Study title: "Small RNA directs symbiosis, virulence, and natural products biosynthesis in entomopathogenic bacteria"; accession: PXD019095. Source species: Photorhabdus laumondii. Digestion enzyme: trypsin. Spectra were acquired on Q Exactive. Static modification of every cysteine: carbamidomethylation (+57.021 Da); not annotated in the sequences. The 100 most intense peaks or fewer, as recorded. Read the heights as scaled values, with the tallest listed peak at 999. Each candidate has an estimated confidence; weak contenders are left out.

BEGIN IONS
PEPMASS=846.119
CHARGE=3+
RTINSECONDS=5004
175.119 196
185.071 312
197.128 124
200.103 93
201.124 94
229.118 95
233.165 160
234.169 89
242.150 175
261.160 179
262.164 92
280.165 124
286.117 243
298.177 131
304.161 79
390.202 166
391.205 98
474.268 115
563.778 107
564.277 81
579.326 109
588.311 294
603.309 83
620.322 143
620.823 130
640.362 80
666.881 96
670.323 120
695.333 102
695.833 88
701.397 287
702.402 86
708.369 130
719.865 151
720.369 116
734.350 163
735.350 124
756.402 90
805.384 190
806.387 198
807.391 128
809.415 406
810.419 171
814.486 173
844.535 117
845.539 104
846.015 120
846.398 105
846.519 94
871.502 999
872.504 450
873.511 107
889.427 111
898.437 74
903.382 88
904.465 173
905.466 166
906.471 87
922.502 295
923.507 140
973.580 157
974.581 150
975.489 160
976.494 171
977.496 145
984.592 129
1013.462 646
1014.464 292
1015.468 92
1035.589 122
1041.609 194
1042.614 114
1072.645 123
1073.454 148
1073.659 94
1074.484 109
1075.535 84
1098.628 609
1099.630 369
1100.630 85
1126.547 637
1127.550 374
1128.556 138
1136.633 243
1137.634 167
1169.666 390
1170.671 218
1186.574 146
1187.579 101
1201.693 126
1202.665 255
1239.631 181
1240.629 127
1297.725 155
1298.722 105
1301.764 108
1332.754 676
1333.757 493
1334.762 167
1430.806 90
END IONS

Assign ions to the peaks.
175.119 [y1]; 304.161 [y2]; 474.268 [y4]; 588.311 [y5]; 701.397 [y6]; 814.486 [y7]; 871.502 [y8]; 984.592 [y9]; 1041.609 [y10]; 1098.628 [y11]; 1169.666 [y12]; 1297.725 [y13]; 670.323 [b6]; 898.437 [b8]; 1013.462 [b9]; 1126.547 [b10]; 1239.631 [b11]; 640.362 [y13-18^2+]; 702.402 [y6 M+1]; 872.504 [y8 M+1]; 873.511 [y8 M+2]; 1014.464 [b9 M+1]; 1015.468 [b9 M+2]; 1042.614 [y10 M+1]; 1099.630 [y11 M+1]; 1100.630 [y11 M+2]; 1127.550 [b10 M+1]; 1128.556 [b10 M+2]; 1170.671 [y12 M+1]; 1240.629 [b11 M+1]; 1298.722 [y13 M+1]

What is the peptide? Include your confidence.
LPACVELDDLLQAGGIGLLNAVER, probability 98%
Probable co-eluting peptide: ASGANSILTELSNEAVAVAMEDALR, charge 3, m/z 844.76; its peaks: 603.309 [y5]; 734.350 [y6]; 805.384 [y7]; 904.465 [y8]; 975.489 [y9]